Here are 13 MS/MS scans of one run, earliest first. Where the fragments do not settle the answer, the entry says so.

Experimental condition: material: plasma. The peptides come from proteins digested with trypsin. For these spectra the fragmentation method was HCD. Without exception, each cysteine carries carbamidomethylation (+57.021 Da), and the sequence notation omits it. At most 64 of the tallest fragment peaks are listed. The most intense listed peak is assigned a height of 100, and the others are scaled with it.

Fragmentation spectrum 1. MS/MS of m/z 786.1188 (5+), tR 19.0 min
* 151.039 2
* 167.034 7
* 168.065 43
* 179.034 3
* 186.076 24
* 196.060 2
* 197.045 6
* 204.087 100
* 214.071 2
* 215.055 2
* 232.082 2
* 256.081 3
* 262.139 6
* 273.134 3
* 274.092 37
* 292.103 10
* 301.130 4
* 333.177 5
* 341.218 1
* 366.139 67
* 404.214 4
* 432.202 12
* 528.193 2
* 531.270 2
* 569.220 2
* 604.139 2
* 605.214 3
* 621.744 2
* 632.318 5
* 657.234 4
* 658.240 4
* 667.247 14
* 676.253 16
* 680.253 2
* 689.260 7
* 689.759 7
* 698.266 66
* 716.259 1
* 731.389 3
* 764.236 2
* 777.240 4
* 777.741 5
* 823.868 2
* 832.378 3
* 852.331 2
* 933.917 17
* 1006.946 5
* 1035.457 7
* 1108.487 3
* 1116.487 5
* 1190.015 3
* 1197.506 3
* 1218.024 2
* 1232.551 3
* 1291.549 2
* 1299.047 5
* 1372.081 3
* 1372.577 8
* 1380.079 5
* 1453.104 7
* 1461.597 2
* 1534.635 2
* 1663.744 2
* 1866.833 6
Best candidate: HYTN[Glycan:HexNAc5Hex5Fuc1NeuAc1]SSQDVTVPCR
Match probability: 0.90
Theoretical neutral mass: 3925.5563 Da
Annotated peaks:
168.07 → HexNAc-2H2O
186.08 → HexNAc-H2O
204.09 → HexNAc
273.13 → a2
274.09 → NeuAc-H2O
292.10 → NeuAc
301.13 → b2
366.14 → HexHexNAc
432.20 → y3
528.19 → Hex2HexNAc
531.27 → y4
632.32 → y5
657.23 → HexHexNAcNeuAc
731.39 → y6
832.38 → Y0^2
933.92 → Y1^2
1006.95 → Y1+Fuc^2
1035.46 → Y2^2
1108.49 → Y2+Fuc^2
1116.49 → Y3^2
1197.51 → Y4^2
1232.55 → b11
1663.74 → Y0
1866.83 → Y1

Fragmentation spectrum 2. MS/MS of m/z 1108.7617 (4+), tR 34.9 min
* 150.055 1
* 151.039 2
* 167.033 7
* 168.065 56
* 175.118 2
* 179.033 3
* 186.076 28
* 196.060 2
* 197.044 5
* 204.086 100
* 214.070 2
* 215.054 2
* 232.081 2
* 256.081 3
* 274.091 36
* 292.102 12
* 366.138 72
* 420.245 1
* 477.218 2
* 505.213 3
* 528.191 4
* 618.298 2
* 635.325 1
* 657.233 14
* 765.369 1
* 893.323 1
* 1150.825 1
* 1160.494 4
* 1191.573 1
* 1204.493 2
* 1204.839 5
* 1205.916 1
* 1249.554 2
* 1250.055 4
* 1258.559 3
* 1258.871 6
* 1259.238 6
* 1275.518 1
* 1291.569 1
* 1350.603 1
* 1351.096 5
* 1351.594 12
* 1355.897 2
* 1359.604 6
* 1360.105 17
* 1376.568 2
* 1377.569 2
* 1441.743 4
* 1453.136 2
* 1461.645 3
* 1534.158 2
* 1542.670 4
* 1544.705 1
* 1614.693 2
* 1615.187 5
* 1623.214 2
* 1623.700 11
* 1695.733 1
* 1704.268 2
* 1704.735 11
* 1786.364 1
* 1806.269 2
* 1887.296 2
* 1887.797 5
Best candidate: unknown

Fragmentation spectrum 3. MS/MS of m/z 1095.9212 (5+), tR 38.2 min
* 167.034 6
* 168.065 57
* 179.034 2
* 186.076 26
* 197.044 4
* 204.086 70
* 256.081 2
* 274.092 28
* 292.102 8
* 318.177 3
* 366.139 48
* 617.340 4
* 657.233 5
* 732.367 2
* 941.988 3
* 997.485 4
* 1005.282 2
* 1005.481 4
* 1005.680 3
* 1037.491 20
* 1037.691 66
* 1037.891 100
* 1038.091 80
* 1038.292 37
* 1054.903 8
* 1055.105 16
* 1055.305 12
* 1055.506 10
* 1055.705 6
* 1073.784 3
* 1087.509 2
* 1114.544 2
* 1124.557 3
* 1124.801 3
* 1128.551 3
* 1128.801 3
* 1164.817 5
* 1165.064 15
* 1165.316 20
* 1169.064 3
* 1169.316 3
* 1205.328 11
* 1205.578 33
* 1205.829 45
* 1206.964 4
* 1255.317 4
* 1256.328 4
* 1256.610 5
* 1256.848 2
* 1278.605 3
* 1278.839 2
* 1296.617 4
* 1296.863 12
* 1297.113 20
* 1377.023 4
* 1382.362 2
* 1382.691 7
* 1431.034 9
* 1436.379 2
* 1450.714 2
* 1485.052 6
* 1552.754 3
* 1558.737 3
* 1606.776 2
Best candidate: unidentified

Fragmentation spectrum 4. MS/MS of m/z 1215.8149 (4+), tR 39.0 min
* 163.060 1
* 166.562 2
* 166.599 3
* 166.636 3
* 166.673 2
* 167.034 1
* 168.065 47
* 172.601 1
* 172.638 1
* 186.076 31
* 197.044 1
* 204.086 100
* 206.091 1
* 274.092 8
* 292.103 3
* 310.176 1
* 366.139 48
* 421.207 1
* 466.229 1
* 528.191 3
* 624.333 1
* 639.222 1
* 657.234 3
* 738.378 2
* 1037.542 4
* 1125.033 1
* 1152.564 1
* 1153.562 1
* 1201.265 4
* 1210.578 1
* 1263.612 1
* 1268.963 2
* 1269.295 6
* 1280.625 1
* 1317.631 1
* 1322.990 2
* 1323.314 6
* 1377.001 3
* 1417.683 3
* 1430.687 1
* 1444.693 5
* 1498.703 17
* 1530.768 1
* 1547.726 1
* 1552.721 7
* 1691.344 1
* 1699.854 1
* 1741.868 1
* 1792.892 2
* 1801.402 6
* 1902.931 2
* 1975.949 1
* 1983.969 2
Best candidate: EEQYNSTYRVVSVLTVLHQDWLNGKEYK with an N-glycan of about 1461 Da, composition not settled, taking the precursor as the M+1 isotope peak
Match probability: 0.90
Annotated peaks:
168.07 → HexNAc-2H2O
186.08 → HexNAc-H2O
204.09 → HexNAc
310.18 → y2
366.14 → HexHexNAc
421.21 → y3-18
528.19 → Hex2HexNAc
624.33 → y5
738.38 → y6
1037.54 → y8
1152.56 → y9
1153.56 → y9+i
1201.27 → Y1^3
1268.96 → Y2^3
1269.30 → Y2^3+i
1280.63 → y10
1377.00 → Y4^3
1417.68 → y11
1530.77 → y12
1699.85 → Y0^2
1801.40 → Y1^2
1902.93 → Y2^2
1983.97 → Y3^2

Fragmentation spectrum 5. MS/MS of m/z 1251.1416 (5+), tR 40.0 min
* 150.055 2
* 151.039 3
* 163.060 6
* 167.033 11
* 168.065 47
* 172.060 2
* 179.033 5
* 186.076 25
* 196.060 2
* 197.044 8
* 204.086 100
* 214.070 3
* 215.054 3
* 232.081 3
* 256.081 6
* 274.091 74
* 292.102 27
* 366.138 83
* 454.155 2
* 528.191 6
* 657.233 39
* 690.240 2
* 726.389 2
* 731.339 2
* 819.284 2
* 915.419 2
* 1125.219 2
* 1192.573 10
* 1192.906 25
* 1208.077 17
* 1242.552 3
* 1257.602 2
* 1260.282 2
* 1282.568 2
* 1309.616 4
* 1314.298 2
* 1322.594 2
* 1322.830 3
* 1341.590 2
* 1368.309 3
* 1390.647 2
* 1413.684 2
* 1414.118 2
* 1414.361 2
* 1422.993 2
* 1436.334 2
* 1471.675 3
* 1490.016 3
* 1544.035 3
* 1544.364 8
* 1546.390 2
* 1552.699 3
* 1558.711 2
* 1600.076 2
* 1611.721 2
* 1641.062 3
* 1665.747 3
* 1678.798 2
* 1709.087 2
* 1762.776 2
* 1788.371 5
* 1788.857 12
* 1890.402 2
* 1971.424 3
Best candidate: no confident match

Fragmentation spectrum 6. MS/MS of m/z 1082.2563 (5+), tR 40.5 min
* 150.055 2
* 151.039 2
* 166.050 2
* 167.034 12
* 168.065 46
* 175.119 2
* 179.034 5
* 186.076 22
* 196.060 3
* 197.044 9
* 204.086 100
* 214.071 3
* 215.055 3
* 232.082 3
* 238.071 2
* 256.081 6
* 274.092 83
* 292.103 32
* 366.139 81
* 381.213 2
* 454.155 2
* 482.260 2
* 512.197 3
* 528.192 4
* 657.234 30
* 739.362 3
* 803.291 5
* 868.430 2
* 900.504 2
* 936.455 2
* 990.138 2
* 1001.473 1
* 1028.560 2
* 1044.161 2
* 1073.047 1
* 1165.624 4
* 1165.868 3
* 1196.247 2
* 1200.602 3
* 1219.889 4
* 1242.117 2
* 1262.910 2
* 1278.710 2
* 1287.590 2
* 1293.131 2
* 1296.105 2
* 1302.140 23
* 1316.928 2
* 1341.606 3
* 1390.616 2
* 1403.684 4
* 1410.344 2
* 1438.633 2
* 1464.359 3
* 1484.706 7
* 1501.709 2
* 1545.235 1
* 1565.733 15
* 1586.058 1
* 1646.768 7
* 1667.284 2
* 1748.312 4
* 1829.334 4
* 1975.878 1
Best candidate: FN[Glycan:HexNAc5Hex6Fuc1NeuAc3]LTETSEAEIHQSFQHLLR
Match probability: 0.90
Theoretical neutral mass: 5406.2449 Da
Annotated peaks:
168.07 → HexNAc-2H2O
175.12 → y1
186.08 → HexNAc-H2O
204.09 → HexNAc
274.09 → NeuAc-H2O
292.10 → NeuAc
366.14 → HexHexNAc
512.20 → HexHexNAcFuc
528.19 → Hex2HexNAc
657.23 → HexHexNAcNeuAc
868.43 → Y1^3
900.50 → y7
990.14 → Y3^3
1028.56 → y8
1044.16 → Y4^3
1165.62 → y9
1200.60 → Y0^2
1278.71 → y10
1302.14 → Y1^2
1403.68 → Y2^2
1484.71 → Y3^2
1565.73 → Y4^2
1646.77 → Y5^2

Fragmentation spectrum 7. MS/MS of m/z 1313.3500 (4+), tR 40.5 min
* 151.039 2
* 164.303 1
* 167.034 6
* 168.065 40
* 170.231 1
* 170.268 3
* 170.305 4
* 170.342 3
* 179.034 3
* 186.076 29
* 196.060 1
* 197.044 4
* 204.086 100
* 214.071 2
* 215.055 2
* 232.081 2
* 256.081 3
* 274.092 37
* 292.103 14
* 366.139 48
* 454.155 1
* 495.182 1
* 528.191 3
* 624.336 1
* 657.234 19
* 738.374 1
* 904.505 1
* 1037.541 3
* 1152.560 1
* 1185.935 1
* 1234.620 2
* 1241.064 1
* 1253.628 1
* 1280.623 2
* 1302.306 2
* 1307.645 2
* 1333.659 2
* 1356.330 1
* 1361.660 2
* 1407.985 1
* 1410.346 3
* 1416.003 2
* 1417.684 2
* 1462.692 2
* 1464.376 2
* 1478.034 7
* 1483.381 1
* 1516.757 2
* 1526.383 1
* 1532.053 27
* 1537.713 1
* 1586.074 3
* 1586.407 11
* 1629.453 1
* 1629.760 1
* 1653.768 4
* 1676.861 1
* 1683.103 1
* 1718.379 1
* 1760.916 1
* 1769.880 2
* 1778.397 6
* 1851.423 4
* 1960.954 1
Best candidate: EEQFN[Glycan:HexNAc4Hex4Fuc1NeuAc1]STFRVVSVLTVVHQDWLNGKEYK
Match probability: 0.90
Theoretical neutral mass: 5249.3709 Da
Annotated peaks:
168.07 → HexNAc-2H2O
186.08 → HexNAc-H2O
204.09 → HexNAc
274.09 → NeuAc-H2O
292.10 → NeuAc
366.14 → HexHexNAc
528.19 → Hex2HexNAc
624.34 → y5
657.23 → HexHexNAcNeuAc
738.37 → y6
1037.54 → y8
1152.56 → y9
1185.94 → Y1^3
1234.62 → Y1+Fuc^3
1253.63 → Y2^3
1280.62 → y10
1302.31 → Y2+Fuc^3
1307.65 → Y3^3
1361.66 → Y4^3
1417.68 → y11
1516.76 → y12
1676.86 → Y0^2
1778.40 → Y1^2
1851.42 → Y1+Fuc^2
1960.95 → Y3^2

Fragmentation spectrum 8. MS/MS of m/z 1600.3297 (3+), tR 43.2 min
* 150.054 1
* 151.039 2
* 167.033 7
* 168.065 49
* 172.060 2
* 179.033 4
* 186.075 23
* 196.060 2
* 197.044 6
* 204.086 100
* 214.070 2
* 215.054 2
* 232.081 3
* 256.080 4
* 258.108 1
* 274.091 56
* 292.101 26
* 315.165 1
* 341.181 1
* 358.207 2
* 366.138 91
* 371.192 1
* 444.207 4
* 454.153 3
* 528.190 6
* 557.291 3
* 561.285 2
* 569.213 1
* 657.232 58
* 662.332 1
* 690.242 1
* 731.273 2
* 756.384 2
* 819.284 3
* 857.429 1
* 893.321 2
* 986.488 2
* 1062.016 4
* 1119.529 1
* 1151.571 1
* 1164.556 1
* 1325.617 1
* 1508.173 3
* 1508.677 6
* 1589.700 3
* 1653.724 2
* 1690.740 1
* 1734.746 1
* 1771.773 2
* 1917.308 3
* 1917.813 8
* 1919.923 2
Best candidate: SVQEIQATFFYFTPNK carrying about 2879 Da of N-glycan of unsettled composition
Match probability: 0.90
Annotated peaks:
168.07 → HexNAc-2H2O
186.08 → HexNAc-H2O
204.09 → HexNAc
258.11 → int(QE)
274.09 → NeuAc-H2O
292.10 → NeuAc
315.17 → b3
341.18 → y3-17
358.21 → y3
366.14 → HexHexNAc
371.19 → int(QEI)
444.21 → b4
528.19 → Hex2HexNAc
557.29 → b5
657.23 → HexHexNAcNeuAc
756.38 → b7
857.43 → b8
986.49 → b9-18
1062.02 → Y1^2
1151.57 → b10
1164.56 → y9
1325.62 → Y4^2

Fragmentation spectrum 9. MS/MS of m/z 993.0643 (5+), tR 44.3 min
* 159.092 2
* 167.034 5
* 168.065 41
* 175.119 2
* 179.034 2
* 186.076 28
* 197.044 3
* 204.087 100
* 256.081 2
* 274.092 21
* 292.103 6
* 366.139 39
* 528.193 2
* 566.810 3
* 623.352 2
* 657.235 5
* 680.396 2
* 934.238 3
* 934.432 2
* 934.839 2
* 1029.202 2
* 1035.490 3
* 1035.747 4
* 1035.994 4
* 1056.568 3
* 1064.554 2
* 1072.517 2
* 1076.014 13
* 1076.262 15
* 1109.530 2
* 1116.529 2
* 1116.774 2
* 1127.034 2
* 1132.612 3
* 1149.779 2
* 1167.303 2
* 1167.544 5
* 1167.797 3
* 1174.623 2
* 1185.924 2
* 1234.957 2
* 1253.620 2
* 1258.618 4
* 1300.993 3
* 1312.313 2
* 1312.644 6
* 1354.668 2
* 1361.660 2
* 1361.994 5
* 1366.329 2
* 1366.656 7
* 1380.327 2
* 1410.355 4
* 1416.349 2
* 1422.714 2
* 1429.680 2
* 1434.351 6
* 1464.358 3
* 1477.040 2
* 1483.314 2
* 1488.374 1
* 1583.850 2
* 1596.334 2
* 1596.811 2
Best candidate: no reliable match

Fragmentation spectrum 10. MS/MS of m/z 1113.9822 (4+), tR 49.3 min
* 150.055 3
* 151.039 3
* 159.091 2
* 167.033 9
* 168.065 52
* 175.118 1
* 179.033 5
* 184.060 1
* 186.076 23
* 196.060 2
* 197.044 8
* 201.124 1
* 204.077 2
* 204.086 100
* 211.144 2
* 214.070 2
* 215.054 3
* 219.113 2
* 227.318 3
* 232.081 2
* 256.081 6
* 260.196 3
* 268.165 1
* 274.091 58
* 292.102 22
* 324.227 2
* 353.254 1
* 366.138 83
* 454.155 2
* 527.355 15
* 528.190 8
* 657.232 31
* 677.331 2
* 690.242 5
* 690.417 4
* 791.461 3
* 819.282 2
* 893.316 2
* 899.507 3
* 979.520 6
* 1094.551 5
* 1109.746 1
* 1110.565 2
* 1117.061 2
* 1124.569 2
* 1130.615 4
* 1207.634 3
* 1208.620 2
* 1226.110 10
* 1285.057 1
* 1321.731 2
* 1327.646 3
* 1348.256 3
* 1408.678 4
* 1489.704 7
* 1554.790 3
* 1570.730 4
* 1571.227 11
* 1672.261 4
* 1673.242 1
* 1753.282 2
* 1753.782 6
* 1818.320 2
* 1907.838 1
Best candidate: AFITN[Glycan:HexNAc4Hex5NeuAc2]FSM[Oxidation]IIDGMTYPGIIK
Match probability: 0.90
Theoretical neutral mass: 4451.9044 Da
Annotated peaks:
168.07 → HexNAc-2H2O
186.08 → HexNAc-H2O
204.09 → HexNAc
219.11 → b2
260.20 → y2
268.17 → int(PGI)
274.09 → NeuAc-H2O
292.10 → NeuAc
366.14 → HexHexNAc
527.36 → y5
528.19 → Hex2HexNAc
657.23 → HexHexNAcNeuAc
677.33 → b6-17
690.42 → y6
791.46 → y7
979.52 → y9
1094.55 → y10
1124.57 → Y0^2
1207.63 → y11
1226.11 → Y1^2
1327.65 → Y2^2
1408.68 → Y3^2
1489.70 → Y4^2
1554.79 → y14
1570.73 → Y5^2
1571.23 → Y5^2+i

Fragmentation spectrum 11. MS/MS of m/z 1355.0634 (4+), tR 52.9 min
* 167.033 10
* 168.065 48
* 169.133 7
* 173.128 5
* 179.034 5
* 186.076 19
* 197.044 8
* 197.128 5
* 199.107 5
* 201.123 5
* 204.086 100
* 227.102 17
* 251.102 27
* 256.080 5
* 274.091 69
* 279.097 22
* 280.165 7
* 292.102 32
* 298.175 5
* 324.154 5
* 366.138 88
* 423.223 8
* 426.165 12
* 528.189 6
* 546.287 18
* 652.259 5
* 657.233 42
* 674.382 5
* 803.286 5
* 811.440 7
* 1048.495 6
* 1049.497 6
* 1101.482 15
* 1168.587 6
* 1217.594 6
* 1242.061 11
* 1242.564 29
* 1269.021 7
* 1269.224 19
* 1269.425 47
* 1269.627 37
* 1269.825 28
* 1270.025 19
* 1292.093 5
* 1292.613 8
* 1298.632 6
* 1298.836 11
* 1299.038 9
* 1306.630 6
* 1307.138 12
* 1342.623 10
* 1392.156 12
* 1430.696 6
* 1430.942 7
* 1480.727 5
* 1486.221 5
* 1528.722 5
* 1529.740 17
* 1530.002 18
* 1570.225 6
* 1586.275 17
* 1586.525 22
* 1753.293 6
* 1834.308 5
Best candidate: none found

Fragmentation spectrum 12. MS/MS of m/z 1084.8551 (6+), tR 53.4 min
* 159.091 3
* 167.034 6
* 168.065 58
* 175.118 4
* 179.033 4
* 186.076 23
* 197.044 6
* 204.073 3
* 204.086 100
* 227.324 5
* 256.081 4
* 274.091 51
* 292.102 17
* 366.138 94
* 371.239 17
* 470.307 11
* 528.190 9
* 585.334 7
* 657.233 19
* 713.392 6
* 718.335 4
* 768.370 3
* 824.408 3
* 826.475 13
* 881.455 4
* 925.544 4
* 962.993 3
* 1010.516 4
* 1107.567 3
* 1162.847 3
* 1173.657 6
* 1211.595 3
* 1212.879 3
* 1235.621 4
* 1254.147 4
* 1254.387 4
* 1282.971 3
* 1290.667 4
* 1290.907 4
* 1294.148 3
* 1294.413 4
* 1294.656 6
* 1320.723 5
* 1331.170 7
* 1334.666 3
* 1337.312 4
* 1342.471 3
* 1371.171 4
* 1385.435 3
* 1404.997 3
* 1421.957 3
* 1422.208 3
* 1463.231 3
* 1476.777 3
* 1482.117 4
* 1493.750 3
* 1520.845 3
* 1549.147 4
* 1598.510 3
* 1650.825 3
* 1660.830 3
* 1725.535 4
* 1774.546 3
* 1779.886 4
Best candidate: SNHVSRTEVSSNHVLIYLDKVSNQTLSLFFTVLQDVPVR plus an N-glycan near 2061 Da; its composition is open, taking the precursor as the M+1 isotope peak
Match probability: 0.90
Annotated peaks:
168.07 → HexNAc-2H2O
175.12 → y1
186.08 → HexNAc-H2O
204.09 → HexNAc
366.14 → HexHexNAc
371.24 → y3
470.31 → y4
528.19 → Hex2HexNAc
585.33 → y5
713.39 → y6
718.34 → b13^2
824.41 → b15^2
826.48 → y7
925.54 → y8
1173.66 → y10
1212.88 → Y2^4
1290.67 → b23^2
1320.72 → y11
1520.85 → y13
1549.15 → Y1^3

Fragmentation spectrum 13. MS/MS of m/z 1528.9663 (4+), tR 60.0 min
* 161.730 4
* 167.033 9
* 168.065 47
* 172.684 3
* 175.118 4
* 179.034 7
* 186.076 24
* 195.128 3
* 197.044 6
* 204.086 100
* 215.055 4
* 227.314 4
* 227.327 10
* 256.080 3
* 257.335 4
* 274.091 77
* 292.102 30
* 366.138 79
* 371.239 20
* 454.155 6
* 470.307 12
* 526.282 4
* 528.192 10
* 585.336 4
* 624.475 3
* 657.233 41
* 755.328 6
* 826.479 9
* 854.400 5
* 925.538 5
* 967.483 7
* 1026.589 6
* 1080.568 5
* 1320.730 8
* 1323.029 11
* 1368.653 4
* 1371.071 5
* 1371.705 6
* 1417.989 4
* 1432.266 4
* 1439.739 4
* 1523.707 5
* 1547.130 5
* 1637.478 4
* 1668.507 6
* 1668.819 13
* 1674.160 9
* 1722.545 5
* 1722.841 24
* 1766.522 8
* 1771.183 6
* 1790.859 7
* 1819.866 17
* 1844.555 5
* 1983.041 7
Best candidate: no confident match